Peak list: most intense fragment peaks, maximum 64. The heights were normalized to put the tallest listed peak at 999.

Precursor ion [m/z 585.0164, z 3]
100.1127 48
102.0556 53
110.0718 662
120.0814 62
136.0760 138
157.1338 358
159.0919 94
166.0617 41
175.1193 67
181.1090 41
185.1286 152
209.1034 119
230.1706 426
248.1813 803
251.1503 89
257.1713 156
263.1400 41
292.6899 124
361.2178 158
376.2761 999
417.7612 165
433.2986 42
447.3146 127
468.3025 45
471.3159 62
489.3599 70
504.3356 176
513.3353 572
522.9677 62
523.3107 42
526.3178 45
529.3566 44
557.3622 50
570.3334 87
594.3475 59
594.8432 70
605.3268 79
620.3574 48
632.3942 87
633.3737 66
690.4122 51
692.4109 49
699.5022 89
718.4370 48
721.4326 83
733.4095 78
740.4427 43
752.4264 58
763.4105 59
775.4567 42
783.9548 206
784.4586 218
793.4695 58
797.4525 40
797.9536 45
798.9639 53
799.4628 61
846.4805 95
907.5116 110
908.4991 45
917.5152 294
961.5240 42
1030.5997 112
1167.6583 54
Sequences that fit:
* (+229.16)-LVSYTNLTQGAK(+229.16) (confidence 99%)
Formula: C73[13C]8H135N17[15N]2O23 | Monoisotopic mass: 1752.0187 Da | Precursor error: +4.9 ppm | Intensity explained: 25% | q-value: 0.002 | From protein: Solute carrier family 12 member 4 (Slc12a4, Q63632) | Organism: Rattus norvegicus | Stretches of unproven order: L1-S3, Y4-T5, L7-T8
Annotated peaks: y1 at 376.2761, intact tag at 230.1706, y3 at 504.3356, Imm-Y at 136.0760, y2 at 447.3146, b6 at 907.5116, y4 at 632.3942, b5 at 793.4695, b3 at 529.3566, b5-H2O at 775.4567

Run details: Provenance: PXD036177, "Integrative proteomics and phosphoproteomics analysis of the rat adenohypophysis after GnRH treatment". The sample was taken from Rattus norvegicus. Sample conditions: material: adenohypophysis; multiplexed conditions: negative control and GnRH (gonadorelin) treated. Proteins were proteolysed with trypsin. MS instrument: Q Exactive HF | fragmentation: HCD.